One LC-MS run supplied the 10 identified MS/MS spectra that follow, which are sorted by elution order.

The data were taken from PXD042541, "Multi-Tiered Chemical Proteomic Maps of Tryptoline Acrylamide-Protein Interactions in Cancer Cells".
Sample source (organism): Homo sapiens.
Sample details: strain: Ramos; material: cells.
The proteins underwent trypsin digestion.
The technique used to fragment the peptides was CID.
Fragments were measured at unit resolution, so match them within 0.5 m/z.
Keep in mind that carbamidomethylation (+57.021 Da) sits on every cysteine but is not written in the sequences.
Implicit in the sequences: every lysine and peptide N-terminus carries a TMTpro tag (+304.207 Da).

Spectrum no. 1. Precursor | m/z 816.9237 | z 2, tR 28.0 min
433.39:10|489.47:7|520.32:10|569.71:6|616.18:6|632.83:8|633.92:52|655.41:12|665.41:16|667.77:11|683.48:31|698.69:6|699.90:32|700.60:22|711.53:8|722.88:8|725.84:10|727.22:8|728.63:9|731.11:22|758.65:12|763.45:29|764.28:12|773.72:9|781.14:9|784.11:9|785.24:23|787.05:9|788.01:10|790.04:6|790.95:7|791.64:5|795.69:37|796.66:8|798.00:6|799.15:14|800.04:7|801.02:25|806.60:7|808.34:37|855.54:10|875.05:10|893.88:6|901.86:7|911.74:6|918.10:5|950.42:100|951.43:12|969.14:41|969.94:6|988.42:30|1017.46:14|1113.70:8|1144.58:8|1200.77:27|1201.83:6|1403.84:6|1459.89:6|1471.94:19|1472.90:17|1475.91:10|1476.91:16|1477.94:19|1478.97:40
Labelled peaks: 433.39 [b(1)], 489.47 [y(4)], 520.32 [b(2)], 655.41 [a(3)], 665.41 [b(3)-18], 683.48 [b(3)], 763.45 [b(4)-17], 764.28 [b(4)-17 iso1], 808.34 [parent-18^2+], 950.42 [y(8)], 951.43 [y(8) iso1], 1113.70 [y(9)], 1144.58 [b(7)], 1200.77 [y(10)], 1201.83 [y(10) iso1]
Call: QSYPNSYSLNR
How sure: probable, 90%
Alternative assignments: none close
Modifications: only the fixed ones
Error: +6.1 ppm

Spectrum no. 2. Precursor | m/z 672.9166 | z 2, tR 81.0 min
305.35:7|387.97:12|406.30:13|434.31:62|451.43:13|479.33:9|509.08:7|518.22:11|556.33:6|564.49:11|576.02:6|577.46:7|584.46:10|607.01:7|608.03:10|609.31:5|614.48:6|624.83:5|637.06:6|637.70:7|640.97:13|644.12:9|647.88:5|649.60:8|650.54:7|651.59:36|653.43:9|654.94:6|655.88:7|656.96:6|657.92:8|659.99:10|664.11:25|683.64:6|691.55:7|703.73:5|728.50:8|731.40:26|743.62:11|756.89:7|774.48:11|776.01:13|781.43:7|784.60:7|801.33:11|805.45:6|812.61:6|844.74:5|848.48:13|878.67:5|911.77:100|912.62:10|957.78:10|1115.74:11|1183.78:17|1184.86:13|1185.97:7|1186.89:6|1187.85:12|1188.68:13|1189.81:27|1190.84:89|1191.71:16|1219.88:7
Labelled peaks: 406.30 [a(1)], 434.31 [b(1)], 614.48 [y(5)], 664.11 [parent-18^2+], 731.40 [b(4)], 844.74 [b(5)], 911.77 [y(8)], 912.62 [y(8) iso1], 957.78 [b(6)]
Call: EPLSLINVR
How sure: probable, 90%
Alternative assignments: none close
Modifications: only the fixed ones
Error: +6.6 ppm

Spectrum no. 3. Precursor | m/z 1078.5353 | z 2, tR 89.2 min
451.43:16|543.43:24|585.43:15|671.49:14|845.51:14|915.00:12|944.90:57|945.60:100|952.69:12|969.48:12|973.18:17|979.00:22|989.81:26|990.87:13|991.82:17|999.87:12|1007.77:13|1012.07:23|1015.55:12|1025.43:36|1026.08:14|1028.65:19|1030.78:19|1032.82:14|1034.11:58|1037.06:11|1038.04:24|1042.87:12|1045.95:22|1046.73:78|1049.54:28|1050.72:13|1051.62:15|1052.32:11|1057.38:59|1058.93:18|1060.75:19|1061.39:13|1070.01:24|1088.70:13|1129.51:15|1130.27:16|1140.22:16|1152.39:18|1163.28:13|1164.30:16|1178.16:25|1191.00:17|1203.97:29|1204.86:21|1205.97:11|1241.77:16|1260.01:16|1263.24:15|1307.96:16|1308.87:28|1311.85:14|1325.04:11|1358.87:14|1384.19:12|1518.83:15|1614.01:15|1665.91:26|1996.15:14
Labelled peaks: 585.43 [y(5)-18 or y(10)-18^2+], 845.51 [y(7)], 969.48 [b(5)], 1051.62 [b(6)-17], 1088.70 [y(9)], 1358.87 [y(12)], 1518.83 [y(13)], 1665.91 [y(14)]
Call: WFCGNVNEQNVLSER
How sure: probable, 90%
Alternative assignments: none close
Modifications: only the fixed ones
Error: +5.5 ppm

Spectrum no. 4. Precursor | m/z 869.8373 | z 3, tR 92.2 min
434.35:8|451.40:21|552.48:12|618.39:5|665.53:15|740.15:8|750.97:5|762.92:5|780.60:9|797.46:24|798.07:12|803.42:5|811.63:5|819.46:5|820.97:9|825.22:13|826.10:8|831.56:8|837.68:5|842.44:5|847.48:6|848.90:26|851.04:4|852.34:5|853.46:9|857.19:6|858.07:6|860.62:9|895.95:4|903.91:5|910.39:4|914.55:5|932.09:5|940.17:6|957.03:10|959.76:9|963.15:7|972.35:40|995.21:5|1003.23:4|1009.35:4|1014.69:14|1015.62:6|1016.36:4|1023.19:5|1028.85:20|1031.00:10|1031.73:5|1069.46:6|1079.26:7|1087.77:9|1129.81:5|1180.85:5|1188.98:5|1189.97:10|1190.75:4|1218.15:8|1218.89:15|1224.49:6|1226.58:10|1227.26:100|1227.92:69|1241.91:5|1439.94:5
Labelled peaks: 451.40 [y(1)], 552.48 [y(2)], 618.39 [b(3)], 665.53 [y(3)], 740.15 [b(8)^2+], 780.60 [y(4)], 797.46 [b(9)^2+], 825.22 [y(9)^2+], 860.62 [b(5)], 914.55 [b(11)^2+], 959.76 [b(6)], 963.15 [b(12)-18^2+], 972.35 [b(12)^2+], 1014.69 [y(6)], 1015.62 [y(6) iso1], 1028.85 [b(13)^2+], 1031.00 [y(13)^2+], 1087.77 [y(14)^2+], 1129.81 [y(7)]
Call: ELANQVSKDFSDITK
How sure: confident, 99%
Alternative assignments: none close
Modifications: only the fixed ones
Error: +6.3 ppm

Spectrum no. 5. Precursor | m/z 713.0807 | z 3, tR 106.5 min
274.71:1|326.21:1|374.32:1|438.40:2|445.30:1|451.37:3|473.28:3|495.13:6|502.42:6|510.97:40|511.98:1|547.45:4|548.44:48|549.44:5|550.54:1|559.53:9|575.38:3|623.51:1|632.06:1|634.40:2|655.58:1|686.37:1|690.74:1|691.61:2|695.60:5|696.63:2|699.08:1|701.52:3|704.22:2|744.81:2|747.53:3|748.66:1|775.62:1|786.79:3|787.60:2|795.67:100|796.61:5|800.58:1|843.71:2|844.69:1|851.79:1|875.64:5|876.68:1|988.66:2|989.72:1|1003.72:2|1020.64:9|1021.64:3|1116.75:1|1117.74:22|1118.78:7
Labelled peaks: 451.37 [y(1)], 495.13 [b(6)^2+], 510.97 [y(6)^2+], 548.44 [y(2)], 549.44 [y(2) iso1], 559.53 [b(7)^2+], 575.38 [y(7)^2+], 695.60 [y(3)], 696.63 [y(3) iso1], 747.53 [b(4)], 748.66 [b(4) iso1], 795.67 [b(11)^2+], 875.64 [b(5)], 876.68 [b(5) iso1], 1020.64 [y(6)], 1021.64 [y(6) iso1], 1117.74 [b(7)], 1118.78 [b(7) iso1]
Call: ISEIQLEPNNFPK
How sure: confident, 99%
Alternative assignments: none close
Modifications: only the fixed ones
Error: +5.9 ppm

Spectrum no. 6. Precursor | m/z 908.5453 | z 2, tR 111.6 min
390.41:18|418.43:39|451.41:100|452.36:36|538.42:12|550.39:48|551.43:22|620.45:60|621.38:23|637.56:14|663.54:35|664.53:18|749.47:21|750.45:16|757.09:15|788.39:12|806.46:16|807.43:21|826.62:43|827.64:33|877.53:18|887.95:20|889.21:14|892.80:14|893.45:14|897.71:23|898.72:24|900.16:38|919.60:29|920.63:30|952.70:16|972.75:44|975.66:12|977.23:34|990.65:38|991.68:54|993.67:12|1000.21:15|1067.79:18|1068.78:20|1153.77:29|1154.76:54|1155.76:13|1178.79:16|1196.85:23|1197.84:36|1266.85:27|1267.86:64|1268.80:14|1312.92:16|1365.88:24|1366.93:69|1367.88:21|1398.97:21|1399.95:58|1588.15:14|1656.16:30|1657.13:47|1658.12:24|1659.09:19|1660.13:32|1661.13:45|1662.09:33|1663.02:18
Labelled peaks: 390.41 [a(1)], 418.43 [b(1)], 451.41 [y(1)], 452.36 [y(1) iso1], 550.39 [y(2)], 551.43 [y(2) iso1], 620.45 [b(3)], 621.38 [b(3) iso1], 663.54 [y(3)], 664.53 [y(3) iso1], 749.47 [b(4)], 806.46 [b(5)], 826.62 [y(4)], 897.71 [y(5)], 919.60 [b(6)], 990.65 [b(7)], 993.67 [y(6)-17], 1067.79 [y(7)], 1153.77 [b(8)], 1178.79 [y(8)-18], 1196.85 [y(8)], 1266.85 [b(9)], 1365.88 [b(10)], 1398.97 [y(10)]
Call: ISDEGIAYLVK
How sure: confident, 99%
Alternative assignments: none close
Modifications: only the fixed ones
Error: +6.7 ppm

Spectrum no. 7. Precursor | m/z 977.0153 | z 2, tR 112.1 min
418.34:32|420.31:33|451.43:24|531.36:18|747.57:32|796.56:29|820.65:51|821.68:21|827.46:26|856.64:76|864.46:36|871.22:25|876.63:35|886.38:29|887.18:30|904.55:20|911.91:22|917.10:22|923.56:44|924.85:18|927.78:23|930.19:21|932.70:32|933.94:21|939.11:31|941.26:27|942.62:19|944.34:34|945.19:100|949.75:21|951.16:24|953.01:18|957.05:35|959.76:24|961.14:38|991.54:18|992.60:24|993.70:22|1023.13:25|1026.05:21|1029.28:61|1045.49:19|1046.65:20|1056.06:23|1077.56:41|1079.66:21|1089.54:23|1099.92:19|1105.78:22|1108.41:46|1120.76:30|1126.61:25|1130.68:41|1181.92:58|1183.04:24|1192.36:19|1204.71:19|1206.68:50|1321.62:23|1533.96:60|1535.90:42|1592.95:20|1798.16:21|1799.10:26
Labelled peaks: 418.34 [b(1)], 531.36 [b(2)], 747.57 [b(4)], 876.63 [b(5)], 1077.56 [y(9)], 1120.76 [b(7)], 1206.68 [y(10)], 1321.62 [y(11)], 1535.90 [y(13)], 1592.95 [b(11)]
Call: ILTDEMLLQACEGR
How sure: probable, 90%
Alternative assignments: none close
Modifications: only the fixed ones
Error: +6.6 ppm

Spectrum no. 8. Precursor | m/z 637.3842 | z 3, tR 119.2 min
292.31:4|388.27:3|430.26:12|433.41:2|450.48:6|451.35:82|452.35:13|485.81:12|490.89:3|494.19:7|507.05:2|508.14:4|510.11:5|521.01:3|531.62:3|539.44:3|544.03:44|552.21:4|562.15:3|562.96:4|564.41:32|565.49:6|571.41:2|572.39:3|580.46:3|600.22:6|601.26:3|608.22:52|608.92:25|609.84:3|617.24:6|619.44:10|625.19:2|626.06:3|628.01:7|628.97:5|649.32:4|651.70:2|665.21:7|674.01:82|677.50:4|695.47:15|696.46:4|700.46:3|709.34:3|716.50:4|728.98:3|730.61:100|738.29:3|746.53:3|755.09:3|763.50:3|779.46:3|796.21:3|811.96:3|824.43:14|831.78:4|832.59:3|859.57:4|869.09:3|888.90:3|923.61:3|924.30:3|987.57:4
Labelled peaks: 430.26 [b(5)^2+], 451.35 [y(1)], 452.35 [y(1) iso1], 544.03 [b(7)^2+], 564.41 [y(2)], 565.49 [y(2) iso1], 608.22 [b(8)^2+], 674.01 [b(9)^2+], 695.47 [y(3)], 696.46 [y(3) iso1], 730.61 [b(10)^2+], 746.53 [b(4)], 824.43 [y(4)], 859.57 [b(5)], 923.61 [y(5)], 987.57 [b(6)]
Call: DIVNLQVEMIK
How sure: confident, 99%
Alternative assignments: none close
Modifications: only the fixed ones
Error: +5.4 ppm

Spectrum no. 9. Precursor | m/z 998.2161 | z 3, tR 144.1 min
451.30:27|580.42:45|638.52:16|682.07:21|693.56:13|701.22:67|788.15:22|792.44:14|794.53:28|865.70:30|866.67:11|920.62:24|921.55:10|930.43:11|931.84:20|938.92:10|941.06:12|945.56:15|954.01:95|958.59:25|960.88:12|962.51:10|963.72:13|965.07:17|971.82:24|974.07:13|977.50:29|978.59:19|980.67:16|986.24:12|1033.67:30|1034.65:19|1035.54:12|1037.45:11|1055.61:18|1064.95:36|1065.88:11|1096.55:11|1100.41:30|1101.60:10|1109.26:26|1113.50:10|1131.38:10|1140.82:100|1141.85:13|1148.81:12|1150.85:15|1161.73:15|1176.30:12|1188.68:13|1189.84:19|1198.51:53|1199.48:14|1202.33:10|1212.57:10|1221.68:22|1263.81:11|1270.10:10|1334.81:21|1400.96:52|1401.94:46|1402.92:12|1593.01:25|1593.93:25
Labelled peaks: 451.30 [y(1)], 580.42 [y(2)], 693.56 [y(3)], 701.22 [y(10)^2+], 788.15 [b(11)-18^2+], 792.44 [b(4)], 794.53 [y(4)], 865.70 [y(5)], 866.67 [y(5) iso1], 920.62 [b(5)], 921.55 [b(5) iso1], 980.67 [y(15)^2+], 1033.67 [b(6)], 1034.65 [b(6) iso1], 1037.45 [y(16)^2+], 1055.61 [b(16)-18^2+], 1064.95 [b(16)^2+], 1100.41 [b(17)^2+], 1150.85 [b(18)^2+], 1161.73 [b(7)], 1188.68 [y(8)], 1198.51 [b(19)-18^2+], 1334.81 [a(9)], 1400.96 [y(10)], 1401.94 [y(10) iso1], 1593.01 [b(11)], 1593.93 [b(11) iso1]
Call: DQMLQIQNSTEPDPLLATLEK
How sure: confident, 99%
Alternative assignments: none close
Modifications: only the fixed ones
Error: +6.0 ppm

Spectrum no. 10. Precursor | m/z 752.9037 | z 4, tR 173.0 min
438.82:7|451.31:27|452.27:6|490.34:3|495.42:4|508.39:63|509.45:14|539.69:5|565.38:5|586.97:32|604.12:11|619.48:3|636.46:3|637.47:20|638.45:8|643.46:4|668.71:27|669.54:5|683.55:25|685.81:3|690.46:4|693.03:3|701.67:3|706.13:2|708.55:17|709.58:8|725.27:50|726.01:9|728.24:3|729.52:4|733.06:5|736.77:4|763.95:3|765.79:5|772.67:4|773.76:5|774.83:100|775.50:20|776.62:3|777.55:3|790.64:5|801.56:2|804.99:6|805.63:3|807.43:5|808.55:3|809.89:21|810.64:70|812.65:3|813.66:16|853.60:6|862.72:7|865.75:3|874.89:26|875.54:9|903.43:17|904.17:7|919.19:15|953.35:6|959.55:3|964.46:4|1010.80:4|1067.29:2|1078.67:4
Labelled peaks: 451.31 [y(1)], 619.48 [b(4)], 775.50 [y(10)^2+], 790.64 [y(4)], 903.43 [y(5)]
Call: TAAASAVLDPEEEWEAMLPELK
How sure: confident, 99%
Alternative assignments: none close
Modifications: only the fixed ones
Error: +4.9 ppm